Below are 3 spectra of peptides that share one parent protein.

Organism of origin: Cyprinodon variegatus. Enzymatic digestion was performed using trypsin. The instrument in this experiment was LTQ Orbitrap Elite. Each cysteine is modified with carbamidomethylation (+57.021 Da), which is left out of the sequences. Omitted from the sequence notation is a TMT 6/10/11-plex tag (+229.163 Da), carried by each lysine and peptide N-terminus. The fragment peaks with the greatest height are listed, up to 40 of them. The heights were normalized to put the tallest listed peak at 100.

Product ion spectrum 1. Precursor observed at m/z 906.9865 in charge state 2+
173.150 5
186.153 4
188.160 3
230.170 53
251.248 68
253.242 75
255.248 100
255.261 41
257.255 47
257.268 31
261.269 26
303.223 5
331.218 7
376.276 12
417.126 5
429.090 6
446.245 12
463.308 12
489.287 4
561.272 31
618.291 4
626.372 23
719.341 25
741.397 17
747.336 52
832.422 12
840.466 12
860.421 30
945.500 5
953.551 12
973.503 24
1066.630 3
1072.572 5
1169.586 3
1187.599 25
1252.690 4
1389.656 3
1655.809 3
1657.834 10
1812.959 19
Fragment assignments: y1 +K = 376.276, y2 +S = 463.308, y3 +Y = 626.372, y4 +D = 741.397, y5 +V = 840.466, y6 +L = 953.551, y7 +I = 1066.630, y9 +GE = 1252.690, b1 +T = 331.218, b2 +D = 446.245, b3 +D = 561.272, b4 +G = 618.291, b5 +E = 747.336, b6 +I = 860.421, b7 +L = 973.503, b8 +V = 1072.572, b9 +D = 1187.599, b9-H2O = 1169.586, a1 = 303.223, a5 = 719.341, a6 = 832.422, precursor = 1812.959, internal-DDGE = 417.126, cleaved tag = 230.170
Best match: TDDGEILVDYSK - firm, 99%

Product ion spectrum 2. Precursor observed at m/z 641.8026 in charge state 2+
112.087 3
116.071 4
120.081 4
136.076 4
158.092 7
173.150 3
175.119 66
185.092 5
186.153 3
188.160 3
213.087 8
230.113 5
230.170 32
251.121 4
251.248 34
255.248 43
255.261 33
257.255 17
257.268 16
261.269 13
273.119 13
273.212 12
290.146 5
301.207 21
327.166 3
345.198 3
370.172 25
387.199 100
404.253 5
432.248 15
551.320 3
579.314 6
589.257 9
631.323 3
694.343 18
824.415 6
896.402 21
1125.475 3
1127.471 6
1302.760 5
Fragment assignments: y1 +R = 175.119, y2 +D = 290.146, y3 +P = 387.199, y5 +SD = 589.257, b1 +A = 301.207, b2 +M = 432.248, b3 +F = 579.314, b4 +D = 694.343, b6 +SD = 896.402, y1-NH3 = 158.092, y2-NH3 = 273.119, y3-NH3 = 370.172, a1 = 273.212, a2 = 404.253, a3 = 551.320, internal-DP-CO = 185.092, internal-DP = 213.087, imm R-NH3 = 112.087, imm F = 120.081, cleaved tag = 230.170
Best match: AMFDSDPDR - firm, 99%

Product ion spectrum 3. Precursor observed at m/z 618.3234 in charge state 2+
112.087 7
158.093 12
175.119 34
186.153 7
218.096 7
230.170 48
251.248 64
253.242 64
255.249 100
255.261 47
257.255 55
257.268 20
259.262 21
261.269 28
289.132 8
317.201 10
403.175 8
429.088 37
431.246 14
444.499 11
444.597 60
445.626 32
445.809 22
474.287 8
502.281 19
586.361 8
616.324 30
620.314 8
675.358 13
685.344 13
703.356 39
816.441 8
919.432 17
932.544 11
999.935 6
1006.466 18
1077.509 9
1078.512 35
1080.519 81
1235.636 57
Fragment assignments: y1 +R = 175.119, y5 = 620.314, y8 +NAN = 919.432, b1 +S = 317.201, b2 +N = 431.246, b3 +A = 502.281, b4 +N = 616.324, b5 +S = 703.356, b6 +L = 816.441, y1-NH3 = 158.093, y2-NH3 = 289.132, y3-NH3 = 403.175, b5-H2O = 685.344, a3 = 474.287, a5 = 675.358, precursor = 1235.636, imm R-NH3 = 112.087, cleaved tag = 230.170
Best match: SNANSLNMR - firm, 99%

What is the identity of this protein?
Glucose-6-phosphate isomerase (A0A3Q2G2P3).

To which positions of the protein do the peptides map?
SNANSLNMR (18-26), AMFDSDPDR (27-35), TDDGEILVDYSK (45-56).

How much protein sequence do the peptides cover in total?
Residues covered: 30; residues in the protein: 553; coverage: 5%.